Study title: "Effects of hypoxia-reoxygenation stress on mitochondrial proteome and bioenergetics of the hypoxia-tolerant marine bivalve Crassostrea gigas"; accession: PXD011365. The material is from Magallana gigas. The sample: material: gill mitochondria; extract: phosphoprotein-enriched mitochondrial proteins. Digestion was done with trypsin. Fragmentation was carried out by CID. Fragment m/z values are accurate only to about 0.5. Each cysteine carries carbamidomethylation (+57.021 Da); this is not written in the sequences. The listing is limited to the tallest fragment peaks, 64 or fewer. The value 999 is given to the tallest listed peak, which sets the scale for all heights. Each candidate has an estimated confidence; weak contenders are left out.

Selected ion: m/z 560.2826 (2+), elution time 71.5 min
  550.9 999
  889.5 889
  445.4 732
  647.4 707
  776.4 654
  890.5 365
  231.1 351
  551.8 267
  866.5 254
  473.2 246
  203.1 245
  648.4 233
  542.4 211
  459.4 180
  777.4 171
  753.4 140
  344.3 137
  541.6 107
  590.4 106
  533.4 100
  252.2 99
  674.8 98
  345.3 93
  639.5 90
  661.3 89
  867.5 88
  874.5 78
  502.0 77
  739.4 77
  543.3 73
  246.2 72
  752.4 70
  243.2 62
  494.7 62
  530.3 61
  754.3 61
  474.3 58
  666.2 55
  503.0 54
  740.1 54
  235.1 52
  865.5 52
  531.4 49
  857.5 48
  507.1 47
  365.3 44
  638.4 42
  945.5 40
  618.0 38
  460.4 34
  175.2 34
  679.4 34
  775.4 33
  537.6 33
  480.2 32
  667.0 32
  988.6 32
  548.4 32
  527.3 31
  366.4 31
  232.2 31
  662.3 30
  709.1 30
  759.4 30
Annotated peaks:
| m/z | ion |
|---|---|
| 175.2 | y1 +R |
| 246.2 | y2 +A |
| 345.3 | y3 +V |
| 459.4 | y4 +N |
| 590.4 | y5 +M |
| 647.4 | y6 +G |
| 776.4 | y7 +E |
| 889.5 | y8 +I |
| 445.4 | y8(2+) |
| 988.6 | y9 +V |
| 231.1 | b2 +MV |
| 344.3 | b3 +I |
| 473.2 | b4 +E |
| 530.3 | b5 +G |
| 661.3 | b6 +M |
| 775.4 | b7 +N |
| 874.5 | b8 +V |
| 945.5 | b9 +A |
| 759.4 | y7-NH3 |
| 857.5 | b8-NH3 |
| 203.1 | a2 |
| 550.9 | p-H2O(2+) |
| 460.4 | y4 iso1 |
| 474.3 | b4 iso1 |
| 648.4 | y6 iso1 |
| 662.3 | b6 iso1 |
| 777.4 | y7 iso1 |
| 890.5 | y8 iso1 |
ID: MVIEGMNVAR
Confidence: fairly high, 90%
Calculated mass: 1118.5576 Da | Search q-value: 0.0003